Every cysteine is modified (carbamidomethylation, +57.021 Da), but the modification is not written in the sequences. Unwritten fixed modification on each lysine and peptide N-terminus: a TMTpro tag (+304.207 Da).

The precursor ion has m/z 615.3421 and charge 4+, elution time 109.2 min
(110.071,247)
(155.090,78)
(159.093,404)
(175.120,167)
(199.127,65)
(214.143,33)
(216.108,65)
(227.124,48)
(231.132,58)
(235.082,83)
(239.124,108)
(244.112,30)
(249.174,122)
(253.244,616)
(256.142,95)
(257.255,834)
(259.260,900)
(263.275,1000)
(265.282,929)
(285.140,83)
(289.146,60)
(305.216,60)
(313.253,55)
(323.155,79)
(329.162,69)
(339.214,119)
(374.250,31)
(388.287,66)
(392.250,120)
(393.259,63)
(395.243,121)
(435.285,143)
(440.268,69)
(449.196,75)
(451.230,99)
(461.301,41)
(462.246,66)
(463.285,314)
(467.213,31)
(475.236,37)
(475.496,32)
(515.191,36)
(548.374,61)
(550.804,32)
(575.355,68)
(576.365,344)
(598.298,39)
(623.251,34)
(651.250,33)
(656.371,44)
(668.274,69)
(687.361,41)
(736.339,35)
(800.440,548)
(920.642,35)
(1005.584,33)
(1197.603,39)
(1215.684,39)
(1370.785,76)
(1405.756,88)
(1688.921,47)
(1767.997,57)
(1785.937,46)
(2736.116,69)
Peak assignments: imm(H) = 110.071; imm(W) = 159.093; y1 = 175.120; tag ion = 305.216; b1 = 392.250; a2 = 435.285; y3 = 462.246; b2 = 463.285; a3 = 548.374; b3 = 576.365; int(PWDDH) = 651.250; y6 = 800.440; y11 = 1785.937
Leading candidate: SALPWDDHKPQITWR [secure]
PTMs: only the fixed ones
Error: -0.9 ppm
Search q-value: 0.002
Protein match: Elongator complex protein 1 (Elp1, G3H9F5)
Specificity: one end was not made by the enzyme

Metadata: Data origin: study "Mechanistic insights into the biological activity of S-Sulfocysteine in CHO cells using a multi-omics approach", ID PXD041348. Sample from Cricetulus griseus. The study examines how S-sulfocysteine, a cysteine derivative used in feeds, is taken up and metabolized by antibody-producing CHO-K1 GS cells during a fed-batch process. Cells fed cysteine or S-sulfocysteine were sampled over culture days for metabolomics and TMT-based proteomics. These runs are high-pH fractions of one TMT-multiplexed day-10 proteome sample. Recorded for this sample: run type: fraction series; strain: CHO-K1 GS; material: cells; extract: tryptic peptides, high pH reversed-phase fraction; fraction: fraction 4. The peptides result from digestion with trypsin. Acquired on timsTOF Pro.